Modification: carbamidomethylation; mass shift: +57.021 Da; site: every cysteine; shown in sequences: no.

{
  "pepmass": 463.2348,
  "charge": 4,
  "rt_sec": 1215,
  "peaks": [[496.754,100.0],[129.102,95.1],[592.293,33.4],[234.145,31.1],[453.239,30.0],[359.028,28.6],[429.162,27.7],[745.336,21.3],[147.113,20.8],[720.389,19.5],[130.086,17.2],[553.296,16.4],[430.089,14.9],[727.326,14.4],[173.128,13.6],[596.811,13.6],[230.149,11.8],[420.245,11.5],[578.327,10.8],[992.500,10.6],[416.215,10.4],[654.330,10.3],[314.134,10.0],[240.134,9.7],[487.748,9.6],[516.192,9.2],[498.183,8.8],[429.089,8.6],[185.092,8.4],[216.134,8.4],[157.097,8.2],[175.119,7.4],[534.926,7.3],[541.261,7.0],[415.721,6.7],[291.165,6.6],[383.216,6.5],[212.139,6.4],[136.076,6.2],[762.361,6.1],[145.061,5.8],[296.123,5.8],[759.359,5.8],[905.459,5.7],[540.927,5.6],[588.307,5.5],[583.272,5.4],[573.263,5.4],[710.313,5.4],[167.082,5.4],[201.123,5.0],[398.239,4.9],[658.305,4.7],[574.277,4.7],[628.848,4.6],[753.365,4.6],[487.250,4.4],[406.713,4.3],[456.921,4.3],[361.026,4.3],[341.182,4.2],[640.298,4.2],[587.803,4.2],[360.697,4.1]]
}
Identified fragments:
ion	m/z
y1 +K	147.113
y2 +S	234.145
y4 +SV	420.245
y6 +GD	592.293
y7 +K	720.389
y7++	360.697
y9 +GQ	905.459
y9++	453.239
y10 +S	992.500
y10++	496.754
y11++ +L	553.296
y12++ +S	596.811
y13++ +D	654.330
y15++ +SE	762.361
y16+++ +P	540.927
b2 +TK	230.149
b6	658.305
b7 +S	745.336
b15++	759.359
y1-H2O	129.102
y1-NH3	130.086
y2-H2O	216.134
y6-H2O	574.277
y8-H2O++	415.721
y8-NH3++	416.215
y10-H2O++	487.748
y12-H2O++	587.803
b2-H2O	212.139
b6-H2O	640.298
b7-H2O	727.326
int. SG	145.061
int. PS-CO	157.097
int. PS-H2O	167.082
int. SL-CO	173.128
int. PS	185.092
int. SL	201.123
int. PSE-H2O	296.123
int. PSE	314.134
int. PSED	429.162
int. PSEDS	516.192
y16+++ 13C	541.261
y12-H2O++ 13C	588.307
Assignment: TKPSEDSLSGQKGDSVSK (confidence 99%)
Chemical formula: C75H128N22O32
Calculated mass: 1848.9065 Da
Intensity explained: 80%
Taxon: Homo sapiens

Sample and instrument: Sampled organism(s): Homo sapiens. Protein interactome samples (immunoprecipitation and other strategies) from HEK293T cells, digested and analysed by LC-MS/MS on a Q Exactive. Recorded for this sample: strain: HEK293T; material: cells. Proteins were proteolysed with trypsin. Fragmentation: HCD.